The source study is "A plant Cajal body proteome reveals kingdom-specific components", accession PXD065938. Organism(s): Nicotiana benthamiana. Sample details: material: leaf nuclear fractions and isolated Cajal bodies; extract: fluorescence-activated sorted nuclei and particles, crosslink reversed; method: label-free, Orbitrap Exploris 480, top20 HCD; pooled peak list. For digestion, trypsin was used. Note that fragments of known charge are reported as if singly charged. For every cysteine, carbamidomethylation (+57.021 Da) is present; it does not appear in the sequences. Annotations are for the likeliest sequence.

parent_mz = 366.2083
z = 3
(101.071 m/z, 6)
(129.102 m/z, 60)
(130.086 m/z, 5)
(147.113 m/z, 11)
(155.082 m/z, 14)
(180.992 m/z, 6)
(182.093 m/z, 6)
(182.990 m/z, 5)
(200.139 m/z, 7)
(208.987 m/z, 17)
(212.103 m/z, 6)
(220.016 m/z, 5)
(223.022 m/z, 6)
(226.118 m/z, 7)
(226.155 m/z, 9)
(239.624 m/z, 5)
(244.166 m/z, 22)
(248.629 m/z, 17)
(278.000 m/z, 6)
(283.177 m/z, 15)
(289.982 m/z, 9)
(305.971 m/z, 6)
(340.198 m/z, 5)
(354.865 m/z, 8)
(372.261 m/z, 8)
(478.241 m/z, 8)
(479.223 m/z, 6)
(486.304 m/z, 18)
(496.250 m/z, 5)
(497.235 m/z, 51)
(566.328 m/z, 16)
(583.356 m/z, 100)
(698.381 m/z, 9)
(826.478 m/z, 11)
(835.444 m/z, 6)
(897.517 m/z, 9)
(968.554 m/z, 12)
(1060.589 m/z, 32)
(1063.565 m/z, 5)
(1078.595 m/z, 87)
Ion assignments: 101.071 = a1; 129.102 = y1-H2O; 130.086 = y1-NH3; 147.113 = y1; 182.093 = b2-H2O; 200.139 = internal AK; 212.103 = internal PN; 226.155 = y2-H2O; 244.166 = y2; 248.629 = b5-H2O 2+; 340.198 = internal PNK; 372.261 = y3; 486.304 = y4; 496.250 = b5-H2O; 497.235 = b5-NH3; 566.328 = y5-NH3; 583.356 = y5; 698.381 = y6; 826.478 = y7; 835.444 = b8-H2O; 897.517 = y8; 968.554 = y9
Possible identities: {"QAAKDPNKPK": 0.99}
Chemical formula: C47H81N15O15
Mass error: -0.5 ppm
Bond coverage: 9 of 9
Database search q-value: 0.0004
Residues whose order the peaks leave open: none